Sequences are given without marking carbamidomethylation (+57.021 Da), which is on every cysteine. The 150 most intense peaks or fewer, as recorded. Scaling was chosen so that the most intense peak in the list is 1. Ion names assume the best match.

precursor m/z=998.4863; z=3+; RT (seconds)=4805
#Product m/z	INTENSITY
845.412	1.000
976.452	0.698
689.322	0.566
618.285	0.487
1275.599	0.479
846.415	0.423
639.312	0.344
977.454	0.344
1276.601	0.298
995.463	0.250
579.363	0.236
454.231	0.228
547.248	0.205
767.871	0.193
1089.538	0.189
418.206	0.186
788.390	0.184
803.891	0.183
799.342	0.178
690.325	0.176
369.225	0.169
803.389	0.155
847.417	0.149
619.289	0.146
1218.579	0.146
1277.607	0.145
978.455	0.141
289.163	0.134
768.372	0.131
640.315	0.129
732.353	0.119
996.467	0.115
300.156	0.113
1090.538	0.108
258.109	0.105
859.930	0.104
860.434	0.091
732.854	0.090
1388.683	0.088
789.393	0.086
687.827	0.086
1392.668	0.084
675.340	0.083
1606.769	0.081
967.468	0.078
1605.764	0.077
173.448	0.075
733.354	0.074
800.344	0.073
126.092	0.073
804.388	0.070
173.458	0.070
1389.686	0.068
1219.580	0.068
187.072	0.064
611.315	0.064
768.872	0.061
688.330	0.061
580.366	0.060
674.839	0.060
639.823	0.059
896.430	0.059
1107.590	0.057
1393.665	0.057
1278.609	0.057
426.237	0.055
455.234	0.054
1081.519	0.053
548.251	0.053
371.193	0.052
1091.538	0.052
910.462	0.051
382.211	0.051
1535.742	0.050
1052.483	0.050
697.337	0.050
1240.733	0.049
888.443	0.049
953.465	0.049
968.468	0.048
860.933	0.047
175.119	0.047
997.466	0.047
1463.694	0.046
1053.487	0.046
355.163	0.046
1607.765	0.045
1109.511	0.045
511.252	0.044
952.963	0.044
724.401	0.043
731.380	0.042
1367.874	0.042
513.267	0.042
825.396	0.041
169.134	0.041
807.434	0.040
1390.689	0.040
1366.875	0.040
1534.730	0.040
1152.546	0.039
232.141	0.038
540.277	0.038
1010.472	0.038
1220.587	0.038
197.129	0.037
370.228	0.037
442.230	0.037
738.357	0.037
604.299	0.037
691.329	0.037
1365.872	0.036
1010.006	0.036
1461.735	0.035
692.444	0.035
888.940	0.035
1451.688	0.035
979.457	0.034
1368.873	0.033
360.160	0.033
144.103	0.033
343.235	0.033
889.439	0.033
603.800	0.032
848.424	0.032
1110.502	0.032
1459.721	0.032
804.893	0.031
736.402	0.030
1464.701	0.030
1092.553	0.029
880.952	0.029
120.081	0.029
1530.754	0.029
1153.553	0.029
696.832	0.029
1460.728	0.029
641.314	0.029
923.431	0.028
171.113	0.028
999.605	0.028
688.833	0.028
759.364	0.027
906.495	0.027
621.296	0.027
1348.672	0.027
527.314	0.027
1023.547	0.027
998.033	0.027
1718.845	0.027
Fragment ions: 175.119 = y1 +R | 232.141 = y2 +G | 289.163 = y3 +G | 418.206 = y4 +E | 547.248 = y5 +E | 618.285 = y6 +A | 689.322 = y7 +A | 788.390 = y8 +V | 845.412 = y9 +G | 976.452 = y10 +M | 1089.538 = y11 +I | 1218.579 = y12 +E | 1275.599 = y13 +G | 1388.683 = y14 +I | 1459.721 = y15 +A | 1530.754 = y16 +A | 187.072 = b2 +GE | 258.109 = b3 +A | 355.163 = b4 +P | 454.231 = b5 +V | 511.252 = b6 +G | 639.312 = b7 +Q | 799.342 = b8 +C | 995.463 = b10 +PV | 1052.483 = b11 +G | 1109.511 = b12 +G | 1392.668 = b15 +PSV | 1463.694 = b16 +A | 1534.730 = b17 +A | 1605.764 = b18 +A | 1718.845 = b19 +I | 621.296 = b7-18 | 426.237 = a5 | 611.315 = a7 | 967.468 = a10 | 169.134 = internal-PV-28 | 171.113 = internal-VA | 197.129 = internal-PV | 300.156 = internal-IGE | 371.193 = internal-AIGE | 382.211 = internal-PVGQ | 455.234 = b5 isotope | 548.251 = y5 isotope | 619.289 = y6 isotope | 640.315 = b7 isotope | 641.314 = b7 2nd isotope | 690.325 = y7 isotope | 691.329 = y7 2nd isotope | 789.393 = y8 isotope | 800.344 = b8 isotope | 846.415 = y9 isotope | 847.417 = y9 2nd isotope | 848.424 = y9 3rd isotope | 968.468 = a10 isotope | 977.454 = y10 isotope | 978.455 = y10 2nd isotope | 979.457 = y10 3rd isotope | 996.467 = b10 isotope | 997.466 = b10 2nd isotope | 1053.487 = b11 isotope | 1090.538 = y11 isotope | 1091.538 = y11 2nd isotope | 1219.580 = y12 isotope | 1220.587 = y12 2nd isotope | 1276.601 = y13 isotope | 1277.607 = y13 2nd isotope | 1278.609 = y13 3rd isotope | 1389.686 = y14 isotope | 1390.689 = y14 2nd isotope | 1393.665 = b15 isotope | 1460.728 = y15 isotope | 1461.735 = y15 2nd isotope | 1464.701 = b16 isotope | 1535.742 = b17 isotope | 1606.769 = b18 isotope | 1607.765 = b18 2nd isotope
Call: GEAPVGQCPVGGPSVAAAIGEIMGVAAEEGGR
Est. probability: 99%
Mods: only the fixed ones | Matched intensity: 70% | Bond coverage: 27 of 31 | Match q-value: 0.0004 | Precursor neutral mass: 2992.437 Da | Stretches of unproven order: G1-E2, P9-V10, P13-V15

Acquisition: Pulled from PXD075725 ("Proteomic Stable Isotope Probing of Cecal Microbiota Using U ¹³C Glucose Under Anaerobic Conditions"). Experimental condition: organism: mouse cecal microbiota; treatment: 100% U-13C glucose labelling; medium: deoxygenated M9 medium with 0.3 g/L sodium thioglycolate; setting: anaerobic incubation. Proteolysis: trypsin. Instrument: Orbitrap Fusion Lumos (fragmentation by HCD).